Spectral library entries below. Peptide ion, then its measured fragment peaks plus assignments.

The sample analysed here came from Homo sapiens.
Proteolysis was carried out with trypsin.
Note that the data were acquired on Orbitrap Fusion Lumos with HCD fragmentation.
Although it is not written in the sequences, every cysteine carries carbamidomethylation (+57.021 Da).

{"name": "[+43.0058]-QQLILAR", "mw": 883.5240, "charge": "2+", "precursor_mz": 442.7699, "peak_mz": [101.071, 115.087, 120.081, 127.087, 129.066, 129.102, 136.076, 144.077, 147.113, 149.045, 158.092, 167.056, 172.072, 173.129, 175.119, 185.165, 199.181, 200.140, 221.085, 227.176, 229.129, 235.144, 239.095, 246.156, 255.146, 266.077, 283.105, 300.127, 315.203, 334.140, 351.167, 359.241, 446.272, 472.326, 488.280, 585.407, 657.370, 672.401, 685.408, 713.467], "int": [30, 35, 21, 16, 18, 20, 50, 30, 19, 18, 19, 19, 59, 31, 84, 26, 42, 31, 37, 25, 18, 22, 90, 26, 19, 24, 37, 19, 28, 18, 39, 74, 30, 100, 15, 57, 25, 28, 23, 48], "label": ["imm. Q", "", "", "", "", "", "", "a1", "", "", "y1-NH3", "", "b1", "", "y1", "", "int LI-CO", "", "", "int LI", "y2-NH3", "", "", "y2", "", "", "b2-NH3", "b2", "", "", "", "y3", "", "y4", "", "y5", "", "", "", "y6"]}
Confidence: 90%

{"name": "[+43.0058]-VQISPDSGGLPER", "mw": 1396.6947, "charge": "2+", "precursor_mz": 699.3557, "peak_mz": [129.102, 136.076, 143.081, 147.113, 175.119, 187.144, 193.098, 203.104, 204.134, 210.087, 215.139, 228.098, 228.134, 271.140, 311.172, 312.156, 329.184, 336.119, 341.183, 351.203, 384.184, 401.216, 426.191, 466.232, 501.179, 560.277, 628.343, 708.405, 715.374, 822.411, 830.404, 851.372, 871.492, 872.476, 927.454, 938.405, 985.542, 1014.486, 1039.452, 1127.568], "int": [13, 23, 18, 11, 22, 14, 8, 9, 9, 20, 12, 40, 31, 69, 9, 10, 9, 16, 9, 14, 11, 20, 11, 9, 21, 11, 8, 14, 59, 8, 14, 64, 15, 9, 94, 35, 11, 100, 34, 35], "label": ["", "", "b1", "", "y1", "", "", "", "", "", "", "", "int GGL", "b2", "int QIS-H2O", "", "int QIS", "", "", "", "y3-NH3", "y3", "", "", "", "", "y6", "", "y7", "", "y8", "", "", "", "y9", "", "", "y10", "", "y11"]}
Confidence: 90%

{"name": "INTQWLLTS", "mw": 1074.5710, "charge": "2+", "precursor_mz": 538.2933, "peak_mz": [106.050, 120.081, 129.102, 130.065, 136.076, 159.092, 161.092, 171.077, 185.165, 187.144, 189.087, 199.181, 204.135, 207.098, 215.139, 216.098, 227.176, 228.135, 230.114, 272.176, 284.161, 299.062, 300.171, 301.060, 302.171, 315.146, 326.147, 329.183, 344.157, 416.194, 428.231, 439.230, 457.241, 530.237, 625.314, 626.297, 643.321, 738.395, 739.382, 756.405], "int": [30, 19, 11, 15, 12, 16, 10, 16, 15, 25, 48, 15, 10, 100, 31, 15, 11, 30, 24, 16, 13, 14, 25, 16, 16, 11, 12, 14, 20, 18, 13, 10, 14, 28, 16, 21, 38, 14, 20, 19], "label": ["y1", "", "", "", "", "imm. W", "", "", "", "int LT-CO", "y2-H2O", "int LL-CO", "", "y2", "int LT", "int NT", "int LL", "b2", "int TQ", "int WL-CO", "", "", "int WL", "", "y3-H2O", "int QW", "int NTQ-H2O", "b3", "int NTQ", "int TQW", "int QWL", "b4-H2O", "b4", "int NTQW", "b5-H2O", "b5-NH3", "b5", "b6-H2O", "b6-NH3", "b6"]}
Confidence: 99%

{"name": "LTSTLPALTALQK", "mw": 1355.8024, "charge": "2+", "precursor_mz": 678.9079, "peak_mz": [130.065, 159.092, 169.097, 171.077, 175.119, 186.087, 187.144, 197.128, 215.139, 246.156, 254.114, 272.125, 282.182, 284.161, 305.136, 323.147, 367.198, 383.230, 385.209, 388.256, 410.180, 421.262, 436.257, 454.268, 459.293, 463.207, 481.216, 503.259, 560.280, 567.352, 582.265, 628.307, 647.292, 659.349, 665.302, 673.427, 695.411, 841.516, 954.600, 1142.673], "int": [49, 22, 9, 8, 11, 8, 23, 12, 28, 19, 9, 12, 10, 15, 9, 11, 17, 7, 23, 10, 8, 11, 10, 21, 12, 7, 8, 11, 51, 17, 7, 8, 9, 30, 11, 11, 8, 100, 8, 12], "label": ["", "", "", "", "", "", "a2", "b2-H2O", "b2", "", "", "", "int LPA", "b3-H2O", "", "", "", "int TLPA", "b4-H2O", "y3", "", "y8²⁺", "", "int PALTA", "y4", "", "", "", "", "int PALTAL", "", "", "", "", "", "y6", "", "y8", "y9", "y11"]}
Confidence: 99%